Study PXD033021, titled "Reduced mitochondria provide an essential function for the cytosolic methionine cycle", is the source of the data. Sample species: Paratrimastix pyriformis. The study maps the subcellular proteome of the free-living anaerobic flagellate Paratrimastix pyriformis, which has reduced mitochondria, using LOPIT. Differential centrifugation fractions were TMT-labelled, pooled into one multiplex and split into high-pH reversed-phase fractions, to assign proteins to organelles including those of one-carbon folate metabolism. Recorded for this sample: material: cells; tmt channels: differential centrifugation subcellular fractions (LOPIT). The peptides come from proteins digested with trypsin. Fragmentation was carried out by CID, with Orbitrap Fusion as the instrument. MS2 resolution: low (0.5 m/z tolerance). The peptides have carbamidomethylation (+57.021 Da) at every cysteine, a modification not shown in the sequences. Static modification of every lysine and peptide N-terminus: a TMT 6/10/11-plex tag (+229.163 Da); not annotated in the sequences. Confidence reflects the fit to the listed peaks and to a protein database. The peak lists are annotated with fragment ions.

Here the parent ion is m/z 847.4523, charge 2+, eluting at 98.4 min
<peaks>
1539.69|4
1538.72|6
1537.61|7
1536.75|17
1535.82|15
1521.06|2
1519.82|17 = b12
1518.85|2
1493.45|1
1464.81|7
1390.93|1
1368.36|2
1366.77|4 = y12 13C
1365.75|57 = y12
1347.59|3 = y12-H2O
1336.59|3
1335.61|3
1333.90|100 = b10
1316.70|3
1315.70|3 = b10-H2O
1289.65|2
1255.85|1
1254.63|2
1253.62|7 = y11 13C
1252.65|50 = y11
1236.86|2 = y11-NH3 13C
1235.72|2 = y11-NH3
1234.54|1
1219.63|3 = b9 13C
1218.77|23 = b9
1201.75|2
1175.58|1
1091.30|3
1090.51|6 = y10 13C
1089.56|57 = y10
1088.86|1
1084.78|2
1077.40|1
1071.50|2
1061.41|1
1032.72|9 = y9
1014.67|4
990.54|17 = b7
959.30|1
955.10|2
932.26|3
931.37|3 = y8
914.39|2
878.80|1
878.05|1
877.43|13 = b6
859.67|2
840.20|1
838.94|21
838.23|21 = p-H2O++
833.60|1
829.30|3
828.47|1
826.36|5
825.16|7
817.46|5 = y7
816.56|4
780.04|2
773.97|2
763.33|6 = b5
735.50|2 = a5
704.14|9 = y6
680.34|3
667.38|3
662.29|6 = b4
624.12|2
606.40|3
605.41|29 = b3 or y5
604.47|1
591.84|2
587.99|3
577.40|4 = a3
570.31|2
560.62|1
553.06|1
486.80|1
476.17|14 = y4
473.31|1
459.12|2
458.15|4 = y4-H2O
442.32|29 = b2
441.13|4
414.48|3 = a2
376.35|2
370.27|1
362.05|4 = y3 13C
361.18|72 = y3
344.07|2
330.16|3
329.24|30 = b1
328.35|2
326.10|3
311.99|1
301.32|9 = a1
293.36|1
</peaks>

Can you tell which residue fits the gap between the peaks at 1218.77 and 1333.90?
The step is 115.13; aspartate (D) has residue mass 115.03 and matches it.

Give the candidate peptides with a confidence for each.
VIYGTNLVEDGER (confidence 0.99)

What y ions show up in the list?
y3, y4, y6, y7, y8, y9, y10, y11 and y12.

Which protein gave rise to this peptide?
OV-16 antigen (PAPYR_2988, A0ABQ8UNK3), residues 48 to 60.